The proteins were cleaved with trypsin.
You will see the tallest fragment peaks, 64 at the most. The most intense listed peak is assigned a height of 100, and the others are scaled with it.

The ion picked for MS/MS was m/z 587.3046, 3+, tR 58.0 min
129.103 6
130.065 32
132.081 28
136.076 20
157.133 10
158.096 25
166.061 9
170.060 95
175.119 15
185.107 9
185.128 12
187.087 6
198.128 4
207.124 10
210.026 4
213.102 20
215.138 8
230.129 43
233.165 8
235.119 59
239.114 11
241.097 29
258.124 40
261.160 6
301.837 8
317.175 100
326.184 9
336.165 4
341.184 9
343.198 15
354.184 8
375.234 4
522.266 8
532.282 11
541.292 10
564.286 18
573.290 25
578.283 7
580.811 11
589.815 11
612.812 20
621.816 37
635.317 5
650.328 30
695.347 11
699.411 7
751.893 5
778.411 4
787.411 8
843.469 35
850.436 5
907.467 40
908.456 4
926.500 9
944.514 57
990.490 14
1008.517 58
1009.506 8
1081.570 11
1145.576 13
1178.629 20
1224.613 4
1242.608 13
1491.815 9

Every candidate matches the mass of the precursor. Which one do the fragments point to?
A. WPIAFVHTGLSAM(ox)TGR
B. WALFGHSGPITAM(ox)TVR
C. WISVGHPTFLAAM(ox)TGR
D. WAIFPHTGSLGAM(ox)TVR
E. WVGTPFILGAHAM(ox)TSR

Final answer: D, WAIFPHTGSLGAM(ox)TVR. Matched b and y ions: 5 for A, 9 for B, 2 for C, 14 for D and 2 for E.

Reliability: high, 99%
Identified fragments:
1008.52  y(10)
944.51  y(10)-CH4SO
230.13  a(2)
258.12  b(2)
907.47  y(9)
621.82  y(12)^2
843.47  y(9)-CH4SO
650.33  y(6)
573.29  y(11)^2
612.81  y(12)-H2O^2
1178.63  y(12)-CH4SO
564.29  y(11)-H2O^2
175.12  y(1)
1145.58  y(11)
589.82  y(12)-CH4SO^2
695.35  y(13)^2
1081.57  y(11)-CH4SO
541.29  y(11)-CH4SO^2
522.27  y(4)
787.41  y(15)^2
699.41  y(7)-CH4SO
850.44  y(8)
751.89  y(14)^2
375.23  y(3)
778.41  y(15)-H2O^2
336.17  internal PHT
1224.61  y(12)-H2O